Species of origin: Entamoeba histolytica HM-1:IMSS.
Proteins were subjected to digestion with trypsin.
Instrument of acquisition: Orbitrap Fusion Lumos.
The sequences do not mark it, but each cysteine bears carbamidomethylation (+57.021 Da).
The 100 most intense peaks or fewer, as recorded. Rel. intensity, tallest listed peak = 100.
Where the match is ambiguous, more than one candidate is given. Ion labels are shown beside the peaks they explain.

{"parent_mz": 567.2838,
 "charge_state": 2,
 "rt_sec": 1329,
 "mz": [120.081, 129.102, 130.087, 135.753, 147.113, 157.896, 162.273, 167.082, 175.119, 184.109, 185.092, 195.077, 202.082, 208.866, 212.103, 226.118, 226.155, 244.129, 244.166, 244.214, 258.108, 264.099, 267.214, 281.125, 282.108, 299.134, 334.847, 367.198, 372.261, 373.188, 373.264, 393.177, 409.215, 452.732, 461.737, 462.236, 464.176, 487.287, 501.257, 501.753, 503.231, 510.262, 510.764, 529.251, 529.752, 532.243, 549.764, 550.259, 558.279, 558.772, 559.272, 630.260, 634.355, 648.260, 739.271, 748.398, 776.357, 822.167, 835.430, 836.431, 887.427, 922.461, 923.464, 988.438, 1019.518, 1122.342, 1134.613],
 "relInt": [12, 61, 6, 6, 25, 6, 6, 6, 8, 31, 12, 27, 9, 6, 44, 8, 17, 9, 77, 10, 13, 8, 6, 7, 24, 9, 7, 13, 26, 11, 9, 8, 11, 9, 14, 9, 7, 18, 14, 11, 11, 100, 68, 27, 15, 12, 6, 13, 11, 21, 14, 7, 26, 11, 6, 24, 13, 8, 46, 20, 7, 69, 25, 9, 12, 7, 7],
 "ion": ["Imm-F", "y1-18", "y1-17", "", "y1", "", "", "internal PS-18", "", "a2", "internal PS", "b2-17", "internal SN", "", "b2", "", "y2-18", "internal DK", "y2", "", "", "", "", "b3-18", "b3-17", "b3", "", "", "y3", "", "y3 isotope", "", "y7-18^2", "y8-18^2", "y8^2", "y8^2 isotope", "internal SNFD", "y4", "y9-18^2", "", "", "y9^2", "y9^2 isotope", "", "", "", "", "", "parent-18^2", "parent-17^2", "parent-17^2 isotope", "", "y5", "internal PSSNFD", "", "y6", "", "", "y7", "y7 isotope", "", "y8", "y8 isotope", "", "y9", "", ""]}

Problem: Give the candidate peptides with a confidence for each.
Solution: {"NPSSNFDKPK": "99%"}